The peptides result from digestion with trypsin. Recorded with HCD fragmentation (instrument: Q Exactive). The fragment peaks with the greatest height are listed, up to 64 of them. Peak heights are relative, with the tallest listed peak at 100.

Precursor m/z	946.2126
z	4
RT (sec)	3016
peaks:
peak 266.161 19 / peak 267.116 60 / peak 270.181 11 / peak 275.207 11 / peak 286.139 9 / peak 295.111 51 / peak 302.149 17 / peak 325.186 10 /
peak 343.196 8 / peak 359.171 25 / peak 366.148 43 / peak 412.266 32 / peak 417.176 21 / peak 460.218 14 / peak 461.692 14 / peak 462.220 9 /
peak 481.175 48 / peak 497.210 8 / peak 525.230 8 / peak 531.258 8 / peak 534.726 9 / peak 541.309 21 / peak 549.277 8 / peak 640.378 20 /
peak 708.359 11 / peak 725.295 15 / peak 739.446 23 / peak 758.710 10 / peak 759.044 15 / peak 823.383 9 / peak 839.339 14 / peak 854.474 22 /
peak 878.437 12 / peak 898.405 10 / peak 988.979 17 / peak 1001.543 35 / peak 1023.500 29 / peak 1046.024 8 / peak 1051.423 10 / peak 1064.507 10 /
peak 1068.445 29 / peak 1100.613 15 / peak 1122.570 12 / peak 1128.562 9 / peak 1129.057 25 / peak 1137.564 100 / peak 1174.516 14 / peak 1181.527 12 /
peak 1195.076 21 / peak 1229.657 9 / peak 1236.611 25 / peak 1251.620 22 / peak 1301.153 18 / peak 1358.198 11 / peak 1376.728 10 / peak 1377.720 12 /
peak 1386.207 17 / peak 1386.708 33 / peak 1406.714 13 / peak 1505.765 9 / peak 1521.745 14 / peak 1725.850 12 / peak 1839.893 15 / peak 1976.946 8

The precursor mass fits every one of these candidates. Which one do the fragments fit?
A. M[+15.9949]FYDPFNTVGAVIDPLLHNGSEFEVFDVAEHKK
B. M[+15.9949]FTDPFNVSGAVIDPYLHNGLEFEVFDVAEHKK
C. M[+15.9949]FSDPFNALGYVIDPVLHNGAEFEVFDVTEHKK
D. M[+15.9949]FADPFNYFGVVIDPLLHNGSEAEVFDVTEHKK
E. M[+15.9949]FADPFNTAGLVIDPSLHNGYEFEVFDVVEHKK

E. Counting the matched b and y ions gives 4 for A, 4 for B, 4 for C, 8 for D and 28 for E.

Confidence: confident, 99%
Interpreted peaks:
- y2, 275.207
- y3, 412.266
- y4, 541.309
- y5, 640.378
- y6, 739.446
- y7, 854.474
- y8, 1001.543
- y9, 1100.613
- y10, 1229.657
- y11, 1376.728
- y12, 1505.765
- y14, 1725.850
- y15, 1839.893
- y16, 1976.946
- y16++, 988.979
- y19++, 1137.564
- y19+++, 758.710
- y20++, 1195.076
- y21++, 1251.620
- y22++, 1301.153
- y24++, 1386.207
- b2, 295.111
- b3, 366.148
- b4, 481.175
- b6, 725.295
- b7, 839.339
- b10, 1068.445
- b11, 1181.527
- y19-H2O++, 1128.562
- y19-NH3++, 1129.057
- b3-CH4SO, 302.149
- b4-CH4SO, 417.176
- b10-NH3, 1051.423
- a2, 267.116
- internal HK, 266.161
- internal GLV, 270.181
- internal TAGL, 343.196
- internal PFN, 359.171
- internal PFNT, 460.218
- internal PFNTA, 531.258
- internal PSLHN, 549.277
- y19+++ 13C, 759.044
- y11 13C, 1377.720
- y24++ 13C, 1386.708